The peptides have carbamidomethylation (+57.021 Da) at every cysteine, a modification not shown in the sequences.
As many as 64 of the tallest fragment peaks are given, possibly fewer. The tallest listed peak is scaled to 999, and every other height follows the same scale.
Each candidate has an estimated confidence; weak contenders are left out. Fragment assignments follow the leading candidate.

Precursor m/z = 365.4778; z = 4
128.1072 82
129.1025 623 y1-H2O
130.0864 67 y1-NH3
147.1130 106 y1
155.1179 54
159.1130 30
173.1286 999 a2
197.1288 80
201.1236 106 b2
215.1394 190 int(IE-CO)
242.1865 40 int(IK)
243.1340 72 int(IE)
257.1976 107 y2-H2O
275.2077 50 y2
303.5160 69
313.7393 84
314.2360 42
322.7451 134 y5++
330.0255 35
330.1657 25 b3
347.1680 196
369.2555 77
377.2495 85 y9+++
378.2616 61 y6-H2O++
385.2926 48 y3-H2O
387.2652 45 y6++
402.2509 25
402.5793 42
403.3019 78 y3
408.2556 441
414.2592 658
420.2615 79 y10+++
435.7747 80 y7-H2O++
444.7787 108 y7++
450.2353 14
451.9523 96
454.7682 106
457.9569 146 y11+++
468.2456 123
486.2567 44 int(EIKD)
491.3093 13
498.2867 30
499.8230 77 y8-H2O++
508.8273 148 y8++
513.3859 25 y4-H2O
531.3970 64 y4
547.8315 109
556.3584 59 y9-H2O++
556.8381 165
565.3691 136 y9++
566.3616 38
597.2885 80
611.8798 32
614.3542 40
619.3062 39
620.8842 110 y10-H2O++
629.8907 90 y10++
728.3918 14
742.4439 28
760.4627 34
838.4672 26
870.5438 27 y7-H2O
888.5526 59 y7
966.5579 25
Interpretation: SIEIKDELKKKK 99%
Molecular formula: C65H119N17O20
Error: +0.2 ppm
Backbone bonds with an ion: 11 of 11
Species: Homo sapiens
Order not fixed by the main ion series: none

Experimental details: The sample derives from Homo sapiens. The peptides result from digestion with trypsin. The experiment used HCD for fragmentation.